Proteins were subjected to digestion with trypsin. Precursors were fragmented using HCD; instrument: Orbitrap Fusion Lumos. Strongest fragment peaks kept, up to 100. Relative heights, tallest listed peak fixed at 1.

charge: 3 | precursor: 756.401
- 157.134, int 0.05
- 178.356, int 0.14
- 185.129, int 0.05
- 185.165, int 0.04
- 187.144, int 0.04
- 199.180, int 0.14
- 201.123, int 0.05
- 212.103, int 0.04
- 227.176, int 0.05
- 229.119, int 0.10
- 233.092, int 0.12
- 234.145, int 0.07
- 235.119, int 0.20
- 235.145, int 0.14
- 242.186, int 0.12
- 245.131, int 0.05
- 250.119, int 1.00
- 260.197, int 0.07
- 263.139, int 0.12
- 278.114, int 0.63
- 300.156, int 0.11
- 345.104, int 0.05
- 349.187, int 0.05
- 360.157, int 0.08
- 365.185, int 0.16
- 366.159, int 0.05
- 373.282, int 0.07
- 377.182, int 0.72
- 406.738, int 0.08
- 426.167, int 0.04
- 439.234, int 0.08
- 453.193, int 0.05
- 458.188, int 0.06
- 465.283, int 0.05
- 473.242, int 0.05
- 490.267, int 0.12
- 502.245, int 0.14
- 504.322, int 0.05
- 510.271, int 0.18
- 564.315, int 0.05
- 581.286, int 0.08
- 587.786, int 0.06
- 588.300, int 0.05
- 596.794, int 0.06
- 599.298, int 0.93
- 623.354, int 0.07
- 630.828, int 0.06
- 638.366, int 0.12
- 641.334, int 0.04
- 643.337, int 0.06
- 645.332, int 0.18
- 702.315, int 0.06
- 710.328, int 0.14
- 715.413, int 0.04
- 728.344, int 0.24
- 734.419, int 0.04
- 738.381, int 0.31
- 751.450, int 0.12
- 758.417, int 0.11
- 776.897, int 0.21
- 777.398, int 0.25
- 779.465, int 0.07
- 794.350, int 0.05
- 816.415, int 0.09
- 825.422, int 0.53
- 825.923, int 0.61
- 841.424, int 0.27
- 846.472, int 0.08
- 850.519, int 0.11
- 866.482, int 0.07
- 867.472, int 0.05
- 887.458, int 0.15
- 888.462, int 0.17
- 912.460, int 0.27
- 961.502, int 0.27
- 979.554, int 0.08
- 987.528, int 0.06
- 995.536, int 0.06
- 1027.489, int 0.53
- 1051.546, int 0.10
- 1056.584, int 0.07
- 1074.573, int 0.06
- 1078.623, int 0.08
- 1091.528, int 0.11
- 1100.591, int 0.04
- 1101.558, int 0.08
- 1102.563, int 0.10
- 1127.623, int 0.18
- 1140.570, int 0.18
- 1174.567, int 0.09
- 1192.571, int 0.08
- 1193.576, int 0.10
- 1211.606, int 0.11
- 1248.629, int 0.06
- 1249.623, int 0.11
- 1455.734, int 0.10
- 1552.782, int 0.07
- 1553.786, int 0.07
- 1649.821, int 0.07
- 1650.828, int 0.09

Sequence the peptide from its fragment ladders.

Since the precursor at m/z 756.401 has charge 3+, its neutral mass is 2266.181 Da.

y fragments, read from the C-terminus, starting with one water and one proton (19.018):
y2 234.145: +215.127 = possibly K + S
y3 365.185: +131.040 = M
y4 502.245: +137.060 = H
y5 599.298: +97.053 = P
y6 728.344: +129.046 = E
y7 841.424: +113.080 = L/I
y8 912.460: +71.036 = A
y9 1027.489: +115.029 = D
y10 1140.570: +113.081 = L/I
y11 1211.606: +71.036 = A
y13 1455.734: +244.128 = possibly F + P, or L/I + M
y14 1552.782: +97.048 = P
y15 1649.821: +97.039 = P
Whole peptide (MH+) minus the last y ion: 617.37 = an unresolved gap

b series, read from the N-terminus, beginning at a proton (1.007):
b2 278.114: +277.107 = possibly N + Y
b3 377.182: +99.068 = V
b4 490.267: +113.085 = L/I
b6 715.413: +225.146 = possibly K + P
b? 1056.584: +341.171 = an unresolved gap
b? 1127.623: +71.039 = A

Joining the ladders at b 490.267 and y 1649.821: 128.11 = K

Partial sequence: {277.107}VLKPP{244.128}ALDALEPHM{215.127}. Read L as L or I.

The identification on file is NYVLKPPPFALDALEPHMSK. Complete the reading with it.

277.107 Da is NY, whose residues add up to 277.106.
244.128 Da is PF, whose residues add up to 244.121.
215.127 Da is SK, whose residues add up to 215.127.
Its calculated mass is 2266.182 Da, and the precursor gives 2266.181.

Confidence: firm, 99%
Fragment ions:
mz,ion
157.134,internal AL-28
185.129,internal AL
201.123,internal LD-28
229.119,internal LD
234.145,y2
235.119,internal PH
235.145,internal YV-28
242.186,internal LK
245.131,internal PF
250.119,a2
263.139,internal YV
278.114,b2
300.156,y5^2
349.187,a3
360.157,b3-17
365.185,y3
366.159,internal PHM
377.182,b3
406.738,b7^2
439.234,internal PPPF
453.193,internal PHMS
473.242,b4-17
490.267,b4
502.245,y4
504.322,internal YVLK
510.271,internal PPPFA
564.315,b10^2
581.286,y5-18
599.298,y5
623.354,internal PPPFAL
641.334,internal PPFALD
710.328,y6-18
715.413,b6
728.344,y6
776.897,y14^2
777.398,y14^2 13C
816.415,y15-18^2
825.422,y15^2
825.923,y15^2 13C
841.424,y7
912.460,y8
995.536,y18^2
1027.489,y9
1056.584,b9
1127.623,b10
1140.570,y10
1211.606,y11
1455.734,y13
1552.782,y14
1553.786,y14 13C
1649.821,y15
1650.828,y15 13C